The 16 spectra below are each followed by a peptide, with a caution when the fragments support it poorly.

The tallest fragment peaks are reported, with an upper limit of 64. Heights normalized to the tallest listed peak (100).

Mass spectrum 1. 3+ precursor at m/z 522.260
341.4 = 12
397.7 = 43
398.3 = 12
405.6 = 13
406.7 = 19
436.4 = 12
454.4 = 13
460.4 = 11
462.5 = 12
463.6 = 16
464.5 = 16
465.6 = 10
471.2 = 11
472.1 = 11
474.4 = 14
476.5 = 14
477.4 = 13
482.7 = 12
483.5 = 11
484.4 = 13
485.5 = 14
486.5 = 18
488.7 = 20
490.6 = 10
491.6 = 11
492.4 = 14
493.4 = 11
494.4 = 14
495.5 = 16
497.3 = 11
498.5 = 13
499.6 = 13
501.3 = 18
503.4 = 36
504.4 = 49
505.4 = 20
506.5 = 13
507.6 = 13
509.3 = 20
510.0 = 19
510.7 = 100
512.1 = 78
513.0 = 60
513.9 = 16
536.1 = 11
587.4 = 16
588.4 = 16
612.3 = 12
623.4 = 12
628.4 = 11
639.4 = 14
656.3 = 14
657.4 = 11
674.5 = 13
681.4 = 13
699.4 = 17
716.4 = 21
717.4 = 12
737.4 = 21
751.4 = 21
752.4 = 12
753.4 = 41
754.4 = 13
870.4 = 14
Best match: no peptide assigned

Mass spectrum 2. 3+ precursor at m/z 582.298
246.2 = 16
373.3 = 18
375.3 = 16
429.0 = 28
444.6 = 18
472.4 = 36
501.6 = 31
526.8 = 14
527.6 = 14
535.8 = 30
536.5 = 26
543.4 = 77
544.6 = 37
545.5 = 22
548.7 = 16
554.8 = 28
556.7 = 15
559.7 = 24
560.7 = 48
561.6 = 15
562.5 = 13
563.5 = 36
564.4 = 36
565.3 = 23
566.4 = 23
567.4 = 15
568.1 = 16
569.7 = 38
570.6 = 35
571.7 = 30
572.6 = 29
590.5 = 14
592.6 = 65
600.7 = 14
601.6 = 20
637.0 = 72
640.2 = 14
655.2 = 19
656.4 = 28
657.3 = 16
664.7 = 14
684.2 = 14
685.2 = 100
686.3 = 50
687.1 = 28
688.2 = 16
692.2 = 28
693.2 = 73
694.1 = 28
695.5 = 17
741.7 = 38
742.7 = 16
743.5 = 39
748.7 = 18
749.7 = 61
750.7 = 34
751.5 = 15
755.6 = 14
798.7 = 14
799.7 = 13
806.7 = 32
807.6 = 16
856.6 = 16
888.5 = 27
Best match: unassigned

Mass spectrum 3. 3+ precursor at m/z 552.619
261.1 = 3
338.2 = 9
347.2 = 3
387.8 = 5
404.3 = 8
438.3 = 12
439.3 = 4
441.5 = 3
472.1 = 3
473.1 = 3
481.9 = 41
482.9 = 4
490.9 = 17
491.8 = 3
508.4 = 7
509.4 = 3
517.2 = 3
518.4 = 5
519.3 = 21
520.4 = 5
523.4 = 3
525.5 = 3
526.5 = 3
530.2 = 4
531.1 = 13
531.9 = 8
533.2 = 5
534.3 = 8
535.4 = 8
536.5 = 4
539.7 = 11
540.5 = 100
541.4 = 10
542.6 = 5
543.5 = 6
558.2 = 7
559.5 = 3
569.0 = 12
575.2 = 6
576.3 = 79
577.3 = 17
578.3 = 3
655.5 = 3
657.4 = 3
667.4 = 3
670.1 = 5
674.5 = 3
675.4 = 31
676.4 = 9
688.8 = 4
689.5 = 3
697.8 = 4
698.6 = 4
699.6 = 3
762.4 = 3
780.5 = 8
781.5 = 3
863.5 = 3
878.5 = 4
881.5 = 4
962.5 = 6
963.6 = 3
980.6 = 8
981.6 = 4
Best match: none found

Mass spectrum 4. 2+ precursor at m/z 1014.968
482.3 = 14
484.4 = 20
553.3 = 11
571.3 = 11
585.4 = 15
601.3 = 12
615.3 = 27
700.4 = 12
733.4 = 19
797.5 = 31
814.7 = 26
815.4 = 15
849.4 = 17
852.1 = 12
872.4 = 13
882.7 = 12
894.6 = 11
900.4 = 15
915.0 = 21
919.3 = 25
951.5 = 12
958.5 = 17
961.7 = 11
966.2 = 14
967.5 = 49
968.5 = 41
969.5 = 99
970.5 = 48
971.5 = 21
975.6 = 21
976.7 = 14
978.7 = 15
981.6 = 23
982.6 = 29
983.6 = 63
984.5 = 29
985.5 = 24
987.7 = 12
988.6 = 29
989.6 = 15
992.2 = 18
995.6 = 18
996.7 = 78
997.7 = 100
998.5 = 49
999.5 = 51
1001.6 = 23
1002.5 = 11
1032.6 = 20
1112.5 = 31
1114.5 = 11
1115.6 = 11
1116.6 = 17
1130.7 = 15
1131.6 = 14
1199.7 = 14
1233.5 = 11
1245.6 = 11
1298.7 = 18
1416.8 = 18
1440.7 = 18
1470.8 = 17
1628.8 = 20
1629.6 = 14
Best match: none found

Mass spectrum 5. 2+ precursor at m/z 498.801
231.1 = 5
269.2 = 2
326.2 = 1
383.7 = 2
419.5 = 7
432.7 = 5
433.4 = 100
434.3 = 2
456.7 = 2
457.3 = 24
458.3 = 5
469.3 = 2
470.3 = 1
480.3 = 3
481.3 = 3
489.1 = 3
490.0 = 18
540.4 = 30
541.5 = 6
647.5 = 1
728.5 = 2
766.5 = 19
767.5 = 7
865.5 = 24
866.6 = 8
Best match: unknown

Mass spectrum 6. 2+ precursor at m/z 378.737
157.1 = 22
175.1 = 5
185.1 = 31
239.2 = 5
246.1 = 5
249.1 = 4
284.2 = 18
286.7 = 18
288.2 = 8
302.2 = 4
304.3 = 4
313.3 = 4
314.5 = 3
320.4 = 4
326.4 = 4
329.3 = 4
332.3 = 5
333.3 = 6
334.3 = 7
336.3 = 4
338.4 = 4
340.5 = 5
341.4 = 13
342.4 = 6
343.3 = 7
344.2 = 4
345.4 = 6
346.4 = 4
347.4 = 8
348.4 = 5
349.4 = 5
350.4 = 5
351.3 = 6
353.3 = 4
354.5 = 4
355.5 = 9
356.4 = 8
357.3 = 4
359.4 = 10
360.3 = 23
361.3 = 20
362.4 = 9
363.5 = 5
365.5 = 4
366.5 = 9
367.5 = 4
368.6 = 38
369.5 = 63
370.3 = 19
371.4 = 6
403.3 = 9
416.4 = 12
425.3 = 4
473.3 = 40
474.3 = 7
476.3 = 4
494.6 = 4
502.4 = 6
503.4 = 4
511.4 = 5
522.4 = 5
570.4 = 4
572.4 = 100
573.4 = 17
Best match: AIVGGIAR
How sure: 98%
Other candidates: none found
Peak identities: 157.1 -> a2 or y1-18 | 175.1 -> y1 | 185.1 -> b2 | 246.1 -> y2 | 284.2 -> b3 | 286.7 -> y6(2+) | 341.4 -> b4 or y3-18 | 359.4 -> y3 | 369.5 -> prec-18(2+) | 416.4 -> y4 | 473.3 -> y5 | 474.3 -> y5 13C | 511.4 -> b6 | 572.4 -> y6 | 573.4 -> y6 13C

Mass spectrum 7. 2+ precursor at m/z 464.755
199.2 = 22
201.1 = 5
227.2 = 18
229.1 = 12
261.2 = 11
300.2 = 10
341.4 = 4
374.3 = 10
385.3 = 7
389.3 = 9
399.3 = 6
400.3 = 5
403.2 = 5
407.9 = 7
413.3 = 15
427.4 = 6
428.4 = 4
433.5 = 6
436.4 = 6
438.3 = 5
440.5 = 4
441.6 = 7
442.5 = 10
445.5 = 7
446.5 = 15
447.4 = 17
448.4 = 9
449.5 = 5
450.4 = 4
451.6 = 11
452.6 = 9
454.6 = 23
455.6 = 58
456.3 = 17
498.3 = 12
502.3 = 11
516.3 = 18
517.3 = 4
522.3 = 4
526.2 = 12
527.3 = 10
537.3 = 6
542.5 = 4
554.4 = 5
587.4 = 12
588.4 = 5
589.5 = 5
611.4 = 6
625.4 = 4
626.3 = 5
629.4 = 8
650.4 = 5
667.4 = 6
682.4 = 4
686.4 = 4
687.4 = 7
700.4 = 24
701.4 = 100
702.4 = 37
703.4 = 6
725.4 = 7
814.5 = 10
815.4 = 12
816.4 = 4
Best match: unknown

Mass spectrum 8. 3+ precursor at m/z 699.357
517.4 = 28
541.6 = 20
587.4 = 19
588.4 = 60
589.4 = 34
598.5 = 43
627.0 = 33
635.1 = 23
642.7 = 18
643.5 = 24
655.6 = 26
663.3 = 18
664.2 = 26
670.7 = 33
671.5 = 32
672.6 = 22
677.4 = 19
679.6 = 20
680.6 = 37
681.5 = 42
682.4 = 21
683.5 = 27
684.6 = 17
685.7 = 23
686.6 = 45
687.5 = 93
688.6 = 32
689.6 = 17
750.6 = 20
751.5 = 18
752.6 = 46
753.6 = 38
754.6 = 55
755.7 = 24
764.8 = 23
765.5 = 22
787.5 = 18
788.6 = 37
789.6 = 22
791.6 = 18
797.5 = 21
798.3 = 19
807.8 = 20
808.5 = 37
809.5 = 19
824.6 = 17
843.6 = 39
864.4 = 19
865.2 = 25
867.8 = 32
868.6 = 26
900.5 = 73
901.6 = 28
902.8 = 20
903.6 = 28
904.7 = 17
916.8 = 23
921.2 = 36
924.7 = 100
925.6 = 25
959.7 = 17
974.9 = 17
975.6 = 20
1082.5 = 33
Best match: unknown

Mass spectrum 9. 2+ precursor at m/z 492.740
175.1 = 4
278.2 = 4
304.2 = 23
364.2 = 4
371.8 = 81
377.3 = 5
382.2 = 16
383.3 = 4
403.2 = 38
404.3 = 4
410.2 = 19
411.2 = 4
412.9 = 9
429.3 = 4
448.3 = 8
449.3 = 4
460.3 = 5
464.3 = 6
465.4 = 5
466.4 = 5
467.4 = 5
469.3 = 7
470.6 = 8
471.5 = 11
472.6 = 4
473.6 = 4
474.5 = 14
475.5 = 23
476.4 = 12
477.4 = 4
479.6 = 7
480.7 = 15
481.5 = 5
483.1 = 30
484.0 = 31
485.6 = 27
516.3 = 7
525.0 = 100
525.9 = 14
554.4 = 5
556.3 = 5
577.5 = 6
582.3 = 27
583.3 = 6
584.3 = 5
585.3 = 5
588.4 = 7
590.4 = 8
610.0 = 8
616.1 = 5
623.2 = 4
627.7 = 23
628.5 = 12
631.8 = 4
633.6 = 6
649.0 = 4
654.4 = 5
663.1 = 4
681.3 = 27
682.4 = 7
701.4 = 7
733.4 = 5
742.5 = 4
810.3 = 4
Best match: [Gln->pyro-Glu]-QMPEIVER
How sure: 60%
Other candidates: none found
Peak identities: 175.1 -> y1 | 304.2 -> y2 | 371.8 -> y6(2+) | 403.2 -> y3 | 404.3 -> y3 13C | 469.3 -> b4 | 484.0 -> prec-18(2+) | 516.3 -> y4 | 582.3 -> b5 | 583.3 -> b5 13C | 681.3 -> b6 | 682.4 -> b6 13C | 742.5 -> y6 | 810.3 -> b7

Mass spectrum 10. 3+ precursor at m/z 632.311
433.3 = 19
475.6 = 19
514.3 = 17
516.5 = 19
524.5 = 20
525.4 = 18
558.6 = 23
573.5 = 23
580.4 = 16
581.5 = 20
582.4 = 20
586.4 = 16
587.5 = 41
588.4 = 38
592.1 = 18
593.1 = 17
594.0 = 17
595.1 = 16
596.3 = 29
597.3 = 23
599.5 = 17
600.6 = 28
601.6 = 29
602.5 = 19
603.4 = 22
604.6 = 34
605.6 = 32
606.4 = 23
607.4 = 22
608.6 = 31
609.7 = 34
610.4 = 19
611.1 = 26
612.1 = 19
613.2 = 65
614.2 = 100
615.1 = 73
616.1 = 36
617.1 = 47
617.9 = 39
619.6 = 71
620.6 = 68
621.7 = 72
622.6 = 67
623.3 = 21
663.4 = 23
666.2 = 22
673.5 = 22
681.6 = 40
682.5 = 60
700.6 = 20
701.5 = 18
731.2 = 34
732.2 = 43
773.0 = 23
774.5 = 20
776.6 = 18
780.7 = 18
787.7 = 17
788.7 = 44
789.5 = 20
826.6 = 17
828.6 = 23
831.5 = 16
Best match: no confident match

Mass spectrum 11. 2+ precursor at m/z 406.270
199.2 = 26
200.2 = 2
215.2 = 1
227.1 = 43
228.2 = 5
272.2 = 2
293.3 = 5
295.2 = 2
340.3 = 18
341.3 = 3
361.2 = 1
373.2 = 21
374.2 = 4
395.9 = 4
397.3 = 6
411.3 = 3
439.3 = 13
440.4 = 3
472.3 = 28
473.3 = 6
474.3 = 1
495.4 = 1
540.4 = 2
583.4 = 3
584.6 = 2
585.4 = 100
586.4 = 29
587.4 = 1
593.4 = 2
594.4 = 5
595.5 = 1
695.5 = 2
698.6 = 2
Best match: LLLVTPR
How sure: 90%
Other candidates: none found
Peak identities: 199.2 -> a2 | 227.1 -> b2 | 272.2 -> y2 | 293.3 -> y5(2+) | 340.3 -> b3 | 373.2 -> y3 | 374.2 -> y3 13C | 397.3 -> prec-18(2+) | 439.3 -> b4 | 440.4 -> b4 13C | 472.3 -> y4 | 473.3 -> y4 13C | 540.4 -> b5 | 585.4 -> y5 | 586.4 -> y5 13C

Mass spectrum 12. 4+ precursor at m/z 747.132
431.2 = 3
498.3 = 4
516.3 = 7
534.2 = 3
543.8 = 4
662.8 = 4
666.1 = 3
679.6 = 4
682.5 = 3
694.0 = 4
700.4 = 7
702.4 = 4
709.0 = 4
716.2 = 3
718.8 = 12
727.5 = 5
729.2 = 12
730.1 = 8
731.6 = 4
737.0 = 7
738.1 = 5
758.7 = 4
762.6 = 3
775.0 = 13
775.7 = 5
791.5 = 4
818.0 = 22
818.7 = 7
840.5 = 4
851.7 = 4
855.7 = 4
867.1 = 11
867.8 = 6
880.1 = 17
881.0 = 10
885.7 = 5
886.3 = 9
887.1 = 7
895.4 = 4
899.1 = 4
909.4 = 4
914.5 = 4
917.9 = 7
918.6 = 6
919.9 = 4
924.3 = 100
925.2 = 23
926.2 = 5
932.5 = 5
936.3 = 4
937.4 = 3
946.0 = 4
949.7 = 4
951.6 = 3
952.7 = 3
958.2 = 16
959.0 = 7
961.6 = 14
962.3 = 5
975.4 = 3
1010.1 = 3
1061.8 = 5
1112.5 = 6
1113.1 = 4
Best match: none found

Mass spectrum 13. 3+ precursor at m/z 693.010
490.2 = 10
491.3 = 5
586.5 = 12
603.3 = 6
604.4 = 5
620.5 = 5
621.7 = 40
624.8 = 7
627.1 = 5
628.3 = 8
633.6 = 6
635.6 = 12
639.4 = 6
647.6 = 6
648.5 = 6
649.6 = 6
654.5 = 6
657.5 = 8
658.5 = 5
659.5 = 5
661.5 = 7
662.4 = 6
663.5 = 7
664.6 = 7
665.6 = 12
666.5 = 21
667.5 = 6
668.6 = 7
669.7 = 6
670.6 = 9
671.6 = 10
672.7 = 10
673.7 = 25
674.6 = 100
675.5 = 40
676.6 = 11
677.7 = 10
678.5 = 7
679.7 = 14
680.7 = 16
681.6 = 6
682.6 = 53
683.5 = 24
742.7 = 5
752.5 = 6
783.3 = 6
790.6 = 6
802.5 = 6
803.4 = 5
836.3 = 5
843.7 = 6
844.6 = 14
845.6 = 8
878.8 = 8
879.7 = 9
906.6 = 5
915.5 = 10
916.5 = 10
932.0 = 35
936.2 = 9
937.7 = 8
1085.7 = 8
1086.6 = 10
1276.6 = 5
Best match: none found

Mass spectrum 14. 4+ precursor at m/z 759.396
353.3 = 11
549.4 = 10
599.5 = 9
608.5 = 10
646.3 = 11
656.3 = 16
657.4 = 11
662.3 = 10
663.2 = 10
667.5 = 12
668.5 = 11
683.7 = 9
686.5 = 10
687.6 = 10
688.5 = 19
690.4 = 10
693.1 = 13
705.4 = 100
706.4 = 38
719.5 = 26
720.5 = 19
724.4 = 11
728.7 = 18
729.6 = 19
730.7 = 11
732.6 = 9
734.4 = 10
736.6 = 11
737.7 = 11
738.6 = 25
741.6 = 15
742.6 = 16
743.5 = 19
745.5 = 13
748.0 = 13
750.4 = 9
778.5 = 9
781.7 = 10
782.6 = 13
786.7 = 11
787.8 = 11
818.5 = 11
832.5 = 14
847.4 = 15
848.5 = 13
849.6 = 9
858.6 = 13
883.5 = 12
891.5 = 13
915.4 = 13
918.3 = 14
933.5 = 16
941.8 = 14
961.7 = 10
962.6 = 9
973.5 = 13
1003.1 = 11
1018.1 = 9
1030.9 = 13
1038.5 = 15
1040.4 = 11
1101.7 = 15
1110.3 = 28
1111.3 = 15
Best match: unidentified

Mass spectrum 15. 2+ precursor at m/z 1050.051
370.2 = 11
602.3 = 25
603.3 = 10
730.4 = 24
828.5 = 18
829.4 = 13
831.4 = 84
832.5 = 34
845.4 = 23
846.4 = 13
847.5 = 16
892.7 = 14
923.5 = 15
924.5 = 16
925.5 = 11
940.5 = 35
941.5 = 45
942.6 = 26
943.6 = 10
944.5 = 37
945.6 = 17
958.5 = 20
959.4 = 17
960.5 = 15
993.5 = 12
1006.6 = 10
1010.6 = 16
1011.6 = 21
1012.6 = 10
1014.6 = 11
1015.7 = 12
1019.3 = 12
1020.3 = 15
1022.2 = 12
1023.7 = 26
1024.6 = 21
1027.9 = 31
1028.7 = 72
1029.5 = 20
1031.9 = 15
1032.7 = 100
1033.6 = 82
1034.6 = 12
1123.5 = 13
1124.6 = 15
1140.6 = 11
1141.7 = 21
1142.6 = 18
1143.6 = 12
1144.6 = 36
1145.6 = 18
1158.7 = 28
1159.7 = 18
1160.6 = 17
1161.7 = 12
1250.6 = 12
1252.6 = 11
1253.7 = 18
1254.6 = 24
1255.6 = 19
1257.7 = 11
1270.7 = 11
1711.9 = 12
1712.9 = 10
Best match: no peptide assigned

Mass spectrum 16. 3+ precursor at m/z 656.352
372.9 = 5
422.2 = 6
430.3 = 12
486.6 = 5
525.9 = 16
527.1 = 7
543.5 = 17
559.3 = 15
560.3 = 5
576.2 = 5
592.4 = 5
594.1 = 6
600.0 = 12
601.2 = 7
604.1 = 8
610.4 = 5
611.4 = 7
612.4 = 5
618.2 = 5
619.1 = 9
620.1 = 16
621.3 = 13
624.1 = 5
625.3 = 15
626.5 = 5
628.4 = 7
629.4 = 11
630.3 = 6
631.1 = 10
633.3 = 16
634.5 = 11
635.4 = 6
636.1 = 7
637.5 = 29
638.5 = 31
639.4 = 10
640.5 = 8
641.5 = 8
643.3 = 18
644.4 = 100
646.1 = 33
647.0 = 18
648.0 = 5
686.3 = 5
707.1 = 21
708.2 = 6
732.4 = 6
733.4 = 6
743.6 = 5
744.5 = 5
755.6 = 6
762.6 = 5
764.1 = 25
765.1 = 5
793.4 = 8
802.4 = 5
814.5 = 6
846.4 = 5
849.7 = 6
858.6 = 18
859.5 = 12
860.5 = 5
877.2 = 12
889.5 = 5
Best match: not identified

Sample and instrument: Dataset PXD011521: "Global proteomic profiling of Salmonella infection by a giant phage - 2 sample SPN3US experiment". Digestion enzyme: trypsin. Spectra were acquired on LTQ Orbitrap Velos. Fragment m/z values are accurate only to about 0.5.